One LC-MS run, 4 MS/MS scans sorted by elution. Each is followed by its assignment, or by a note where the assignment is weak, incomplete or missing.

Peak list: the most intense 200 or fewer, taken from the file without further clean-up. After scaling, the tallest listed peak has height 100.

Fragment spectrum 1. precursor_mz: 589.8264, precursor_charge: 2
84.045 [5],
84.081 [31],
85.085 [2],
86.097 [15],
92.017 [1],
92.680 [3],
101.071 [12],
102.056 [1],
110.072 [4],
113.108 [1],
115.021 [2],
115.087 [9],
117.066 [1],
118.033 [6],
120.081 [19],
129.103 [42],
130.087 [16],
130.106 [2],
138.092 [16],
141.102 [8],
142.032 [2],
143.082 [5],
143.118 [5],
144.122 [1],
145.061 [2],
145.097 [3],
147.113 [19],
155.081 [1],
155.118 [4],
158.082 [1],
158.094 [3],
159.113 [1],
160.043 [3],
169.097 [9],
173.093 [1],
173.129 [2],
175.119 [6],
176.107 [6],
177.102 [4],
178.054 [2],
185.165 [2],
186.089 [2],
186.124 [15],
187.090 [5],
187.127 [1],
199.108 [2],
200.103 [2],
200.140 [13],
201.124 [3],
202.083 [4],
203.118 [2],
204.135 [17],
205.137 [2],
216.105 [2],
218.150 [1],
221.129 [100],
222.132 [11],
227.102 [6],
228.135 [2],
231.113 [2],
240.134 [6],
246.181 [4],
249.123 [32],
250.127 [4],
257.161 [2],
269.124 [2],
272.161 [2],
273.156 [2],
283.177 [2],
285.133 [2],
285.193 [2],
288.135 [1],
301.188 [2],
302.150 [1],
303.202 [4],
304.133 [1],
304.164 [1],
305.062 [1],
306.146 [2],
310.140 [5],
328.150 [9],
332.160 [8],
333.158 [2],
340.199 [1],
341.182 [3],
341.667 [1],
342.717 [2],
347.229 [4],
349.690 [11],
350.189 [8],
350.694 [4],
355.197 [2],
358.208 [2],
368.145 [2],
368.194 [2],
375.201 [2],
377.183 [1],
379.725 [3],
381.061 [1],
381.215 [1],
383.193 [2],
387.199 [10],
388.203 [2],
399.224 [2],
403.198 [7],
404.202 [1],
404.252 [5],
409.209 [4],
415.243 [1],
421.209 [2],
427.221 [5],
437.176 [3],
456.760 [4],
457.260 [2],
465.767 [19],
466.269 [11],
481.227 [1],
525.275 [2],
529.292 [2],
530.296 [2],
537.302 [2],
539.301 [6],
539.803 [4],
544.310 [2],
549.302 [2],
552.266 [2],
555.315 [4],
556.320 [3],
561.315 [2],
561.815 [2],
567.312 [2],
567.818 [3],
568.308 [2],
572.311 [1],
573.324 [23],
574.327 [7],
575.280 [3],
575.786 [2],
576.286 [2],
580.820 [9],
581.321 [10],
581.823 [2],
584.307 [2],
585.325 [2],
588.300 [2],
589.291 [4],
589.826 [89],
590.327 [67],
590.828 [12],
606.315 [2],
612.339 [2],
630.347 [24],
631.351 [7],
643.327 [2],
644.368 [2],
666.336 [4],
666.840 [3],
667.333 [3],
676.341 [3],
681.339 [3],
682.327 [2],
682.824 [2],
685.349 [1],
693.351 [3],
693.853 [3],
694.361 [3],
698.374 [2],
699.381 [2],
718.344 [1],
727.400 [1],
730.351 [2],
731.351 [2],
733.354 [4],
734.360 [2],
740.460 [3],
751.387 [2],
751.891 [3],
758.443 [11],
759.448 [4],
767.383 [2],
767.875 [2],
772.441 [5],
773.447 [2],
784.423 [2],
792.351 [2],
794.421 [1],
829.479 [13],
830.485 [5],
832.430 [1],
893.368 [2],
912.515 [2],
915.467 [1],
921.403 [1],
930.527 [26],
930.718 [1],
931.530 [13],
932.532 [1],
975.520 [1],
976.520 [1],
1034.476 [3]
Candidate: TFTAK(+57.02)PETVK
Conf.: medium
Could also be: TFTAKPE(+57.02)TVK (very low)
Interpreted peaks under the best match:
84.045: Imm-E-H2O
84.081: Imm-K-NH3
85.085: Imm-K-NH3 iso1
102.056: Imm-E
120.081: Imm-F
129.103: y1-H2O
130.087: y1-NH3
130.106: y1-H2O iso1
145.097: int(TA-CO)
147.113: y1
155.081: int(TA-H2O)
173.093: int(TA)
173.129: int(TV-CO)
199.108: int(PE-CO)
201.124: int(TV)
221.129: a2
222.132: a2 iso1
227.102: int(PE)
231.113: b2-H2O
246.181: y2
249.123: b2
250.127: b2 iso1
257.161: int(AK(+57.02))
283.177: int(K(+57.02)P)
310.140: int(PET-H2O)
328.150: int(PET)
332.160: b3-H2O
340.199: int(TAK(+57.02)-H2O)
347.229: y3
358.208: int(TAK(+57.02))
379.725: y6²⁺
403.198: b4-H2O
404.202: b4-H2O iso1
415.243: y7²⁺
421.209: b4
427.221: int(PETV)
456.760: y8-H2O²⁺
457.260: y8-H2O²⁺ iso1
465.767: y8²⁺
466.269: y8²⁺ iso1
539.301: y9²⁺
539.803: y9²⁺ iso1
555.315: y5-H2O
556.320: y5-H2O iso1
573.324: y5
574.327: y5 iso1
580.820: p-H2O²⁺
581.321: p-H2O²⁺ iso1
581.823: p-H2O²⁺ iso2
589.826: p²⁺
590.327: p²⁺ iso1
590.828: p²⁺ iso2
758.443: y6
759.448: y6 iso1
829.479: y7
830.485: y7 iso1
912.515: y8-H2O
930.527: y8
931.530: y8 iso1
932.532: y8 iso2

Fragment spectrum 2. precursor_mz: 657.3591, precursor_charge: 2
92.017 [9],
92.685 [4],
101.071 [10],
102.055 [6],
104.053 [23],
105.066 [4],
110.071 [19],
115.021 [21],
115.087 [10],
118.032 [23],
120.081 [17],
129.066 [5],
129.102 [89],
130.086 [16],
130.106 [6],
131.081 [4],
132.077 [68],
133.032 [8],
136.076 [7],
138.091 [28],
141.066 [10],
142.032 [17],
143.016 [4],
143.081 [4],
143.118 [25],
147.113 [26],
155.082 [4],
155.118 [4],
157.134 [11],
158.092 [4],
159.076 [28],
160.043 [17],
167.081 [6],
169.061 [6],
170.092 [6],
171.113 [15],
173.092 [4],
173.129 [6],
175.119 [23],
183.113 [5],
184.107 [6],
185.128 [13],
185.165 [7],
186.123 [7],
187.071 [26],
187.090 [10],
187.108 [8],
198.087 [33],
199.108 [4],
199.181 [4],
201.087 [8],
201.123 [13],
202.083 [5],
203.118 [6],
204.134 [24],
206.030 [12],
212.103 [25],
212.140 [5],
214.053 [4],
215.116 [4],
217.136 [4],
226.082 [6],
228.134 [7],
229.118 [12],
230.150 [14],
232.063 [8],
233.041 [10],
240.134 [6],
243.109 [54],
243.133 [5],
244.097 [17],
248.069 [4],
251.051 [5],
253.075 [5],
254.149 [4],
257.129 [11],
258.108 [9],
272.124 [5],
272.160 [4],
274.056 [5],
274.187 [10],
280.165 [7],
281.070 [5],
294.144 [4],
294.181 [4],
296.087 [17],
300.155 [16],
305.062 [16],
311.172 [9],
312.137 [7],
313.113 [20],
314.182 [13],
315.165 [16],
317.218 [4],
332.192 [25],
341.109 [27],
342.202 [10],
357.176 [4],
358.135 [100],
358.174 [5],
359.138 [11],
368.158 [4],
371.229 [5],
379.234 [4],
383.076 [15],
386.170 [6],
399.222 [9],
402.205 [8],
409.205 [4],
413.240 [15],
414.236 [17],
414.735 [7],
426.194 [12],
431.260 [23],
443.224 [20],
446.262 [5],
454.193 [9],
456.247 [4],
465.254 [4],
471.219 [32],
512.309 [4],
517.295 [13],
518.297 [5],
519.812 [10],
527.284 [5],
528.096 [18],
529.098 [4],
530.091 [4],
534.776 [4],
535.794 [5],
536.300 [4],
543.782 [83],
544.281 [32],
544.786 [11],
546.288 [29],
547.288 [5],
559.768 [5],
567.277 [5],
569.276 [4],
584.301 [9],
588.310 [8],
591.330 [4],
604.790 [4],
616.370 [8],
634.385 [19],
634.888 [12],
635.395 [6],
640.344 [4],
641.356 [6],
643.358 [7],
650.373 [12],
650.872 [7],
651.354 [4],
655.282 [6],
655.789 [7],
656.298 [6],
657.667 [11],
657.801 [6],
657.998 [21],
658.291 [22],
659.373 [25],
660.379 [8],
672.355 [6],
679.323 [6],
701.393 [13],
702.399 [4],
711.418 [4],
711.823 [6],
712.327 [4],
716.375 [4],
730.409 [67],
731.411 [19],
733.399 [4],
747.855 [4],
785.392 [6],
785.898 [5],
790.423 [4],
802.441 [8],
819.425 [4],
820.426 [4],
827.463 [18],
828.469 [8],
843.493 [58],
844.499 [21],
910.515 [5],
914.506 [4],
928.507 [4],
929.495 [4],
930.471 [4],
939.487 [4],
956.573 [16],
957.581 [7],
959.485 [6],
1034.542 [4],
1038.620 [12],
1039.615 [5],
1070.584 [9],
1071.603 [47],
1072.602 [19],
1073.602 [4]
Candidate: (+57.02)-GQDIIALDVQGK
Conf.: medium
Could also be: -
Interpreted peaks:
101.071: Imm-Q
129.102: y1-H2O
130.086: y1-NH3
130.106: y1-H2O iso1
147.113: y1
186.123: y2-H2O
187.108: y2-NH3
204.134: y2
215.116: a2
226.082: b2-NH3
243.109: b2
300.155: int(ALD)
314.182: y3-H2O
315.165: y3-NH3
332.192: y3
341.109: b3-NH3
342.202: int(DII)
357.176: int(QDI)
358.135: b3
359.138: b3 iso1
399.222: int(ALDV)
413.240: y8-H2O²⁺
414.236: y4-NH3
431.260: y4
443.224: a4
454.193: b4-NH3
456.247: int(LDVQ)
471.219: b4
546.288: y5
547.288: y5 iso1
567.277: b5-NH3
584.301: b5
591.330: y11-H2O²⁺
641.356: y6-H2O
659.373: y6
660.379: y6 iso1
730.409: y7
731.411: y7 iso1
843.493: y8
844.499: y8 iso1
956.573: y9
957.581: y9 iso1
1071.603: y10
1072.602: y10 iso1
1073.602: y10 iso2

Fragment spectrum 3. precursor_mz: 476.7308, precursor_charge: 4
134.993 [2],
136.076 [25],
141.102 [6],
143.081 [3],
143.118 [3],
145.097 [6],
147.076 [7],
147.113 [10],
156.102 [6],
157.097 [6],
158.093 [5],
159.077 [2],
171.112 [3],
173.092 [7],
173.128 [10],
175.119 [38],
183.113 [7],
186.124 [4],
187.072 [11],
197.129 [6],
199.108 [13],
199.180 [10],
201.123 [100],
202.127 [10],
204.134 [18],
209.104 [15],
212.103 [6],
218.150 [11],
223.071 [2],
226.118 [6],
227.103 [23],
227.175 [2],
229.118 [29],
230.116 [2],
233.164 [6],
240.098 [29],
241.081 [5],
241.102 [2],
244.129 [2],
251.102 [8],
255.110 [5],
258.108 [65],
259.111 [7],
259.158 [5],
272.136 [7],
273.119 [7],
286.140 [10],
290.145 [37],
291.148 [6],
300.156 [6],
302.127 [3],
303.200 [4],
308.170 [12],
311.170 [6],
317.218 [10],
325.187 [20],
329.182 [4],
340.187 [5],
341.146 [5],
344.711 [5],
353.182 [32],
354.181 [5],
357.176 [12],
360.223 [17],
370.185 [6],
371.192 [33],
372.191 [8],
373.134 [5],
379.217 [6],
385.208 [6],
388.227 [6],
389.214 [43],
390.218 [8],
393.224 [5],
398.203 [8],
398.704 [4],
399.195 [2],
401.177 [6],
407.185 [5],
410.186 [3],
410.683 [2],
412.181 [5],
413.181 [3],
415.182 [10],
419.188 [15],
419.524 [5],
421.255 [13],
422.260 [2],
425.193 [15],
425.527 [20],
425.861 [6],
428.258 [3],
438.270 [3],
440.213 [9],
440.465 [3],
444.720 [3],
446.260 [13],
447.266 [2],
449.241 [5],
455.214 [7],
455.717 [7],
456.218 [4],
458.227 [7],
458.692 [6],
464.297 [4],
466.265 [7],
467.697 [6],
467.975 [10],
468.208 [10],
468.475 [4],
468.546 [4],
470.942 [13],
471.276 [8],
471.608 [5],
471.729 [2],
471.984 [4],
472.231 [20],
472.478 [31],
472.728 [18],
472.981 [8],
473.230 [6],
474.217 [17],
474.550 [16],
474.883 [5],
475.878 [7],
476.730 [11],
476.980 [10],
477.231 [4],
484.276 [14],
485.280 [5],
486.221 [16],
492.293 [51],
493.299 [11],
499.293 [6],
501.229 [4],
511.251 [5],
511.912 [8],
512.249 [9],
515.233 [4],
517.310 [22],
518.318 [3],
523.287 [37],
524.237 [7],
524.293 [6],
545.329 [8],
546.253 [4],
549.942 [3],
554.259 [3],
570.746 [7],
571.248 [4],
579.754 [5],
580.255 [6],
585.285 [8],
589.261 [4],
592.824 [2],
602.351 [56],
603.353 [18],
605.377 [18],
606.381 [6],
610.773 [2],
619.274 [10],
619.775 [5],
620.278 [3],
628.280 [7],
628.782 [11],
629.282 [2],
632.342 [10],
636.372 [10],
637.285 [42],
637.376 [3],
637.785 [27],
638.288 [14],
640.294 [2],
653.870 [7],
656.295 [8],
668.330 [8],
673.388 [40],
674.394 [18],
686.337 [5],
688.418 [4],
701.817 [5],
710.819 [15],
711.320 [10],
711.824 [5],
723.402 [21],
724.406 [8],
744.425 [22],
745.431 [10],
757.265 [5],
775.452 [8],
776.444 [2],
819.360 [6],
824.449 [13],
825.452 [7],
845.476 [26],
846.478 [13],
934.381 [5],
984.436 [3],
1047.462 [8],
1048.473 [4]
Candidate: EQIIFPEIDYDKVDR and an aluminium ion in place of three protons (+23.958 Da), position not fixed by the fragments
Conf.: fairly high
Could also be: -
Interpreted peaks:
136.076: Imm-Y
158.093: y1-NH3
175.119: y1
230.116: a2
240.098: b2-H2O
241.081: b2-NH3
241.102: b2-H2O iso1
258.108: b2
259.111: b2 iso1
259.158: y4²⁺
272.136: y2-H2O
273.119: y2-NH3
290.145: y2
291.148: y2 iso1
340.187: int(PEI)
353.182: b3-H2O
354.181: b3-H2O iso1
371.192: b3
372.191: y3-NH3
389.214: y3
390.218: y3 iso1
401.177: y6-H2O²⁺
410.186: y6²⁺
425.193: y10³⁺
425.527: y10³⁺ iso1
425.861: y10³⁺ iso2
455.214: int(PEID)
456.218: int(PEID) iso1
458.692: y7-H2O²⁺
466.265: b4-H2O
467.697: y7²⁺
472.231: p-H2O⁴⁺
472.478: p-NH3⁴⁺
472.728: p-NH3⁴⁺ iso1
472.981: p-NH3⁴⁺ iso2
473.230: p-NH3⁴⁺ iso3
474.217: y11³⁺
474.550: y11³⁺ iso1
474.883: y11³⁺ iso2
476.730: p⁴⁺
476.980: p⁴⁺ iso1
477.231: p⁴⁺ iso2
484.276: b4
485.280: b4 iso1
499.293: y4-H2O
511.912: y12³⁺
512.249: y12³⁺ iso1
515.233: y8-H2O²⁺
517.310: y4
518.318: y4 iso1
524.237: y8²⁺
579.754: y9-H2O²⁺
580.255: y9-H2O²⁺ iso1
628.280: y10-H2O²⁺
637.285: y10²⁺
637.785: y10²⁺ iso1
638.288: y10²⁺ iso2
656.295: y5
701.817: y11-H2O²⁺
710.819: y11²⁺
711.320: y11²⁺ iso1
711.824: y11²⁺ iso2
757.265: int(PEIDYD(+23.96))
819.360: y6
934.381: y7
1047.462: y8
1048.473: y8 iso1

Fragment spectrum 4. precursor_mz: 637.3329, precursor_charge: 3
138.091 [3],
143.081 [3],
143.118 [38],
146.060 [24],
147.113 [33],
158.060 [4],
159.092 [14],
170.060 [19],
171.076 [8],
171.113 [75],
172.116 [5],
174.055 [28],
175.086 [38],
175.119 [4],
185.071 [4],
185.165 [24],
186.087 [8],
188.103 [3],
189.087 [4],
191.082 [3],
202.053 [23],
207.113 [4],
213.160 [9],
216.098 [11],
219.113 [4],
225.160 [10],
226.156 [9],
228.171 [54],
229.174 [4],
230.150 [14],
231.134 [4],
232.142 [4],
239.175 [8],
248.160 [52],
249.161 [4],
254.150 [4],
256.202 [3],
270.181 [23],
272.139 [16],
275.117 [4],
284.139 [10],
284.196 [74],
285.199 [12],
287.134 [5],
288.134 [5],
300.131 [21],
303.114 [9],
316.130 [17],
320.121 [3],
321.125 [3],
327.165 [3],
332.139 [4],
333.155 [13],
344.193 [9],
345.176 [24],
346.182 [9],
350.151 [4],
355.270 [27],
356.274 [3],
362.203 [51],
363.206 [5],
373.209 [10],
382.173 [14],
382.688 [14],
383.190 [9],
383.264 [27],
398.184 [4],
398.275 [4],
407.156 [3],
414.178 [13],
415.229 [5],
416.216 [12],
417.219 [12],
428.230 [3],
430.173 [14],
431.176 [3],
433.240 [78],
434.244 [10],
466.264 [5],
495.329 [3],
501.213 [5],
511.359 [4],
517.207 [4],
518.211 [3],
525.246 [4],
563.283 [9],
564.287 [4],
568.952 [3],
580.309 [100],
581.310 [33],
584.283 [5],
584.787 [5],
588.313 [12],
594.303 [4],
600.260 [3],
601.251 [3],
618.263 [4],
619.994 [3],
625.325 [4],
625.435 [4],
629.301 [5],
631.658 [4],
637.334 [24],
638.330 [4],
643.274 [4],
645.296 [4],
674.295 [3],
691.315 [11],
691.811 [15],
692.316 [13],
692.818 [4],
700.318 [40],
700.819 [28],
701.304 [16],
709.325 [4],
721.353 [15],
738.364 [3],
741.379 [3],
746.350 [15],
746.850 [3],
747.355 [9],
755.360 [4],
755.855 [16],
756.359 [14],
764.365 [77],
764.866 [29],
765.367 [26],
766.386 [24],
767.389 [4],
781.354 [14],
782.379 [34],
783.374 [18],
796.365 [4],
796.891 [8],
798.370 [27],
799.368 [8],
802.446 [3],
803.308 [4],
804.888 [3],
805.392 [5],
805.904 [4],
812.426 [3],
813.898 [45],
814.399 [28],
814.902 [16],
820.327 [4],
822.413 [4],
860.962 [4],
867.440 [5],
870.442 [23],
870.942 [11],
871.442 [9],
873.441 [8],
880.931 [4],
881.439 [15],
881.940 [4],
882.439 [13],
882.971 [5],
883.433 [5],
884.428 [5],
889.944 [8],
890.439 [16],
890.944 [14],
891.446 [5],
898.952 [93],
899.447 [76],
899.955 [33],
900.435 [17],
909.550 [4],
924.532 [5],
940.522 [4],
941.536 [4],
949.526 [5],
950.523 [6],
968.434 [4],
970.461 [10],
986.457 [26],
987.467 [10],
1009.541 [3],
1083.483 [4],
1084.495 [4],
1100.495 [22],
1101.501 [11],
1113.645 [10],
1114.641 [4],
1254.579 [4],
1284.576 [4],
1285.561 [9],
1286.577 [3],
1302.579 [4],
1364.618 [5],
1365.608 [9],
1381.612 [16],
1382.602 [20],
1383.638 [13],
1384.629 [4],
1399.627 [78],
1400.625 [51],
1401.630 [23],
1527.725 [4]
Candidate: LGIVKPW(+31.99)NSTWYANTK
Conf.: fairly high
Could also be: -
Interpreted peaks:
143.118: a2
147.113: y1
159.092: Imm-W
171.076: int(ST-H2O)
171.113: b2
172.116: b2 iso1
185.165: int(IV-CO)
186.087: int(AN)
188.103: int(NT-CO)
189.087: int(ST)
213.160: int(IV)
216.098: int(NT)
226.156: int(KP)
228.171: int(VK)
229.174: int(VK) iso1
230.150: y2-H2O
231.134: y2-NH3
248.160: y2
249.161: y2 iso1
256.202: a3
270.181: int(GIV)
284.196: b3
285.199: b3 iso1
287.134: int(ANT)
288.134: int(TW)
316.130: int(PW(+31.99))
344.193: y3-H2O
345.176: y3-NH3
346.182: y3-NH3 iso1
350.151: int(WY)
355.270: a4
356.274: a4 iso1
362.203: y3
363.206: y3 iso1
382.688: y6-H2O²⁺
383.190: y6-H2O²⁺ iso1
383.264: b4
398.275: int(GIVK)
415.229: y4-H2O
416.216: y4-NH3
430.173: int(PW(+31.99)N)
431.176: int(PW(+31.99)N) iso1
433.240: y4
434.244: y4 iso1
511.359: b5
517.207: int(PW(+31.99)NS)
631.658: p-NH3³⁺
637.334: p³⁺
643.274: y10-NH3²⁺
691.315: y11-H2O²⁺
691.811: y11-H2O²⁺ iso1
692.316: y11-H2O²⁺ iso2
692.818: y11-H2O²⁺ iso3
700.318: y11²⁺
700.819: y11²⁺ iso1
755.360: y12-H2O²⁺
755.855: y12-NH3²⁺
756.359: y12-NH3²⁺ iso1
764.365: y12²⁺
764.866: y12²⁺ iso1
765.367: y12²⁺ iso2
766.386: b13-NH3²⁺
782.379: y6
804.888: y13-H2O²⁺
805.392: y13-NH3²⁺
813.898: y13²⁺
814.399: y13²⁺ iso1
814.902: y13²⁺ iso2
870.442: y14²⁺
870.942: y14²⁺ iso1
871.442: y14²⁺ iso2
873.441: b15-H2O²⁺
889.944: y15-H2O²⁺
890.439: y15-NH3²⁺
890.944: y15-NH3²⁺ iso1
891.446: y15-NH3²⁺ iso2
898.952: y15²⁺
899.447: y15²⁺ iso1
899.955: y15²⁺ iso2
940.522: b8
970.461: y8
1009.541: b9-H2O
1302.579: y10
1381.612: y11-H2O
1382.602: y11-NH3
1399.627: y11
1400.625: y11 iso1
1401.630: y11 iso2
1527.725: y12

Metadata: Sample details: method: data-dependent acquisition. enzyme=trypsin. Fragmentation | HCD.